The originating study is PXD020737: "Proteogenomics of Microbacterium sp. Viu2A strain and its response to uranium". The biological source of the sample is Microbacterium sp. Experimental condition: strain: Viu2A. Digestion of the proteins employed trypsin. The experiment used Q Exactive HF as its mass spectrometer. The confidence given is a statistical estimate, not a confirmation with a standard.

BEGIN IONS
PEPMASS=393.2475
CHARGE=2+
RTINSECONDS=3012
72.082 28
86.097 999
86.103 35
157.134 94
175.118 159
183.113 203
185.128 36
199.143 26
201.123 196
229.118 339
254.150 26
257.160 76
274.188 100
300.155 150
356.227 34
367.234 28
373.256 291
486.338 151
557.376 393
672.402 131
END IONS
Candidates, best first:
  LDALVVR (confident, 99%)
Formula: C35H64N10O10
Precursor error: -0.3 ppm
Share of listed intensity explained: 92%
Order not fixed by the main ion series: none
Interpreted peaks:
175.118	y1
274.188	y2
373.256	y3
486.338	y4
557.376	y5
672.402	y6
229.118	b2
300.155	b3
257.160	y2-NH3
356.227	y3-NH3
201.123	a2
157.134	int. AL-CO
185.128	int. AL
199.143	int. VV
72.082	imm(V)
86.097	imm(L/I)